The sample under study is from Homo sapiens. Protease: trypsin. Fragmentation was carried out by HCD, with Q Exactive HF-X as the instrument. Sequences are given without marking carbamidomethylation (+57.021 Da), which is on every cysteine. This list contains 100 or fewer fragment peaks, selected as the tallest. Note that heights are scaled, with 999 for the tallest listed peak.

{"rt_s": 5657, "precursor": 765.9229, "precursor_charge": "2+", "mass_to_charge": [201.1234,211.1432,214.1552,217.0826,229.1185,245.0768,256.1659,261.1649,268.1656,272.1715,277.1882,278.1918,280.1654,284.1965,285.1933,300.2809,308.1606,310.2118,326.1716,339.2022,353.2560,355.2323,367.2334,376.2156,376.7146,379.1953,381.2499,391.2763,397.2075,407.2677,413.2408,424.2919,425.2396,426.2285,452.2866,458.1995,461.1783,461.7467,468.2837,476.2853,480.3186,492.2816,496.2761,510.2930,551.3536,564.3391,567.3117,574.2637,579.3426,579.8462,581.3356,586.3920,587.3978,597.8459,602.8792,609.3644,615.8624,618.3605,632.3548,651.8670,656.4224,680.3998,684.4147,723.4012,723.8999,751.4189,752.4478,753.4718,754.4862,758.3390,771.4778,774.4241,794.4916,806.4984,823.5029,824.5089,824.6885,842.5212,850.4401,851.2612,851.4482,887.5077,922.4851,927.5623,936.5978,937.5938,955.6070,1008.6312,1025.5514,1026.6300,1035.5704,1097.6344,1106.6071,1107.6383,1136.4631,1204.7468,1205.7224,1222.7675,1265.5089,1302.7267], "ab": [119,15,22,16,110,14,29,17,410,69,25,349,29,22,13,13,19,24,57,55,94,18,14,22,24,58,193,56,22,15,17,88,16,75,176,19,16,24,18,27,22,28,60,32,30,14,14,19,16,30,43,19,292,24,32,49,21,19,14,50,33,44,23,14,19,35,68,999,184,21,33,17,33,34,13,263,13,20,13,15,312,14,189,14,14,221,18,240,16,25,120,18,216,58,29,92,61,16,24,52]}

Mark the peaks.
[(278.1918, "y2 +PR[+6.0201]"), (391.2763, "y3 +I"), (587.3978, "y5 +PV"), (851.4482, "y7 +PS[+79.9663]"), (426.2285, "y7^2"), (922.4851, "y8 +A"), (461.7467, "y8^2"), (1035.5704, "y9 +L"), (1106.6071, "y10 +A"), (1302.7267, "y12 +PV"), (651.8670, "y12^2"), (229.1185, "b2 +VE"), (326.1716, "b3 +P"), (425.2396, "b4 +V"), (496.2761, "b5 +A"), (609.3644, "b6 +L"), (680.3998, "b7 +A"), (261.1649, "y2-NH3"), (656.4224, "y6-H3PO4"), (753.4718, "y7-H3PO4"), (824.5089, "y8-H3PO4"), (937.5938, "y9-H3PO4"), (1008.6312, "y10-H3PO4"), (1204.7468, "y12-H3PO4"), (602.8792, "y12-H3PO4^2"), (308.1606, "b3-H2O"), (201.1234, "a2"), (468.2837, "a5"), (211.1432, "int(IP)"), (256.1659, "int(ALA)"), (268.1656, "int(PVA)"), (284.1965, "int(VAL)"), (310.2118, "int(PVI)"), (355.2323, "int(VALA)"), (381.2499, "int(PVAL)"), (397.2075, "int(EPVA)"), (407.2677, "int(PVIP)"), (452.2866, "int(PVALA)"), (461.1783, "int(PS[+79.9663]PV)"), (574.2637, "int(PS[+79.9663]PVI)")]

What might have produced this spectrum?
{"VEPVALAPS[+79.9663]PVIPR[+6.0201]": "99%"}

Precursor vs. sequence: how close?
The m/z should be 765.9230 in theory, so the error is -0.1 ppm.

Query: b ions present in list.
b2, b3, b4, b5, b6 and b7.

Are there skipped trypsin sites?
None.